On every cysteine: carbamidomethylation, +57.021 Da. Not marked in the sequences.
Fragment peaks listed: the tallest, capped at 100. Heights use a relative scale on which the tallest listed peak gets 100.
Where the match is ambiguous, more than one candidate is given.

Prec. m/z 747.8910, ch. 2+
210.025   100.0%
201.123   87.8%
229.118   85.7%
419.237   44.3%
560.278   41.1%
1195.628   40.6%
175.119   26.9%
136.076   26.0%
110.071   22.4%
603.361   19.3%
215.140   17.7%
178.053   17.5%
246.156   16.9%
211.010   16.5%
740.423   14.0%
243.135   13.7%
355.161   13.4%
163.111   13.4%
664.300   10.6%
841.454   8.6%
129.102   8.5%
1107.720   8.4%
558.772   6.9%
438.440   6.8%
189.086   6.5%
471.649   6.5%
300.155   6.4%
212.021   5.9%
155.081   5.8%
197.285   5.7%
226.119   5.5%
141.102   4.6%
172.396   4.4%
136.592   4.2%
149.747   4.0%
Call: DLAPGAETHALPFR [99%]
Share of listed intensity explained: 52% | Backbone bonds with an ion: 7 of 13 | Protein match: DhnA (SEB0018, Q935X8) | Protein positions: 119-132 | Organism: Synechococcus elongatus | Order not shown by the fragments: D1-L2, P4-E7, A10-L11, P12-F13
Peak labels: immonium H at 110.071, internal PG at 155.081, y1+ at 175.119, a2+ at 201.123, internal APG at 226.119, b2+ at 229.118, b3+ at 300.155, internal PGAE at 355.161, y3+ at 419.237, y5+ at 603.361, y6+ at 740.423, y7+ at 841.454, y11+ at 1195.628

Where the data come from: The specimen is from Synechococcus elongatus PCC 7942 = FACHB-805. APEX2 proximity labeling with biotin phenol and H2O2, streptavidin enrichment, SDS-PAGE, in-gel trypsin digestion; nanoLC C18 with Easy-nLC 1000, Q Exactive, top-15 DDA with HCD. Sample conditions: strain: PCC 7942; material: cells; genotype: sucrose export strain (CscB-SPS); extract: streptavidin-enriched biotinylated proteins; comparison: RpaA-APEX2 bait versus parent strain without fusion. The sample was digested using trypsin. MS/MS acquired on Q Exactive. Peaks come from MaxQuant's processed lists, in which most multiply charged fragments are given as 1+.